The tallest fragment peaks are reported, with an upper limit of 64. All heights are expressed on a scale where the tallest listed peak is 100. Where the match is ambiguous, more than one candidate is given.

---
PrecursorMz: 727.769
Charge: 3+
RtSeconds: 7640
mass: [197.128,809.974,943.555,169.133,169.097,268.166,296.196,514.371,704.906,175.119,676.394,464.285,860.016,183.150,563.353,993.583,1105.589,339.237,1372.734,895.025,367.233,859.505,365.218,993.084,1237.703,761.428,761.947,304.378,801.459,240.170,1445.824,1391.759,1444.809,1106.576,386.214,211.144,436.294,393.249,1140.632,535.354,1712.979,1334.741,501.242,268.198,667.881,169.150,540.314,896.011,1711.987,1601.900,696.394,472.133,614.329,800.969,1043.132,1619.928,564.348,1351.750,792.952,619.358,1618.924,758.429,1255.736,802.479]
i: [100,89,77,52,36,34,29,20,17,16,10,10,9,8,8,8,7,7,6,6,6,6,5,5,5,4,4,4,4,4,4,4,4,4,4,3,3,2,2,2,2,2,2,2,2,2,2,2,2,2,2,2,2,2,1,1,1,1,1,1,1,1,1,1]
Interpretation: PVVPAVPIGPPPAGFRDILLR (confidence 90%)
Mods: none
Formula: C104H169N27O24
Calculated mass: 2180.2834 Da
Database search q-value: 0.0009
Organism: Homo sapiens
Precursor neutral mass: 2180.285 Da
Cleavage: one end was not made by the enzyme
Order not shown by the fragments: P1-V2, P7-I8, P10-D17
Peak identities: {"y1": 175.119, "y4": 514.371, "y12(2+)": 676.394, "y13(2+)": 704.906, "y15(2+)": 809.974, "y16(2+)": 859.505, "y17(2+)": 895.025, "y18(2+)": 943.555, "y19(2+)": 993.084, "b2": 197.128, "b3": 296.196, "b4": 393.249, "b5": 464.285, "b6": 563.353, "y11-17": 1237.703, "y11-17(2+)": 619.358, "y12-17(2+)": 667.881, "y13-17(2+)": 696.394, "y15-17": 1601.900, "y15-18(2+)": 800.969, "y15-17(2+)": 801.459, "a2": 169.133, "a5": 436.294, "PA internal": 169.097, "PI-28 internal": 183.150, "PI internal": 211.144, "VPA internal": 268.166, "PAVP internal": 365.218, "VVPA internal": 367.233, "y19(2+) M+1": 993.583}

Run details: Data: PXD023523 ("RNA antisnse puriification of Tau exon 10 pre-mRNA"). Sample source (organism): Homo sapiens. Sample conditions: strain: SH-SY5Y; material: cells; genotype: stably expressing Tau minigene; treatment: Tau minigene pre-mRNA probe pull-down; extract: RNA antisense purification after UV crosslinking. Proteolysis: trypsin. Instrument: Q Exactive HF; fragmentation: HCD.